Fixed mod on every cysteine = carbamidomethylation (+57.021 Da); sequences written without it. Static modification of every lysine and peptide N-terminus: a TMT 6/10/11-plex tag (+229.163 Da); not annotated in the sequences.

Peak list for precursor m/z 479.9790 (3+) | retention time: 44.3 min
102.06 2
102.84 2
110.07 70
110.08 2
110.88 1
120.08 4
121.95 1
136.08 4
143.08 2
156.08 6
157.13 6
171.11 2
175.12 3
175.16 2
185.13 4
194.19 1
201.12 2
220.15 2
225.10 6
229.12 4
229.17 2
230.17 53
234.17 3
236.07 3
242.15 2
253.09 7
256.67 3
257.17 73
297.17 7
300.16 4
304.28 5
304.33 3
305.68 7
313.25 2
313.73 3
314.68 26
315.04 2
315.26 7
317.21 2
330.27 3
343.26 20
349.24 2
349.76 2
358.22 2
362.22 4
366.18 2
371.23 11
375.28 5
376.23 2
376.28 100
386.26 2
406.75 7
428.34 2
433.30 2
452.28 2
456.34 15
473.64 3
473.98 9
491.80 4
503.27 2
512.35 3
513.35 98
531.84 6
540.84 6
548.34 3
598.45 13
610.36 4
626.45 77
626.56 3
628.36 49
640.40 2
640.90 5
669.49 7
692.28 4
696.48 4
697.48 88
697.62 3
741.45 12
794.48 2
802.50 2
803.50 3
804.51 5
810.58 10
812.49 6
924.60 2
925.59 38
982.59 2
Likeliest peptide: LIGLALDHK
Chance of being right: 99%
Modifications: only the fixed ones
Calculated mass: 1436.9121 Da
Precursor error: +2.1 ppm
Intensity explained: 76%
Cleavages seen: 7 of 8
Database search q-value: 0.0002
Taxon: Rattus norvegicus
Observed mass: 1436.915 Da
Residues the ladder does not order: G3-L4
Assignments: 376.28 = y1, 257.17 = y2 2+, 628.36 = y3, 314.68 = y3 2+, 741.45 = y4, 371.23 = y4 2+, 812.49 = y5, 406.75 = y5 2+, 982.59 = y7, 491.80 = y7 2+, 548.34 = y8 2+, 343.26 = b1, 456.34 = b2, 626.45 = b4, 697.48 = b5, 810.58 = b6, 925.59 = b7, 531.84 = b8 2+, 610.36 = y3-H2O, 305.68 = y3-H2O 2+, 362.22 = y4-H2O 2+, 794.48 = y5-H2O, 315.26 = a1, 428.34 = a2, 598.45 = a4, 669.49 = a5, 473.98 = prec-H2O 3+, 157.13 = internal LA-CO, 171.11 = internal IG, 185.13 = internal LA, 201.12 = internal LD-CO, 225.10 = internal DH-CO, 229.12 = internal LD, 242.15 = internal GLA, 253.09 = internal DH, 300.16 = internal ALD, 110.07 = immonium H, 230.17 = intact tag

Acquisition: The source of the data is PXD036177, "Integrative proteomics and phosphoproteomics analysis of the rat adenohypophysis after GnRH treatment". Material from Rattus norvegicus was analysed. Sample conditions: material: adenohypophysis; multiplexed conditions: negative control and GnRH (gonadorelin) treated. The proteins were cleaved with trypsin. Fragmentation by HCD; spectra measured on Q Exactive HF.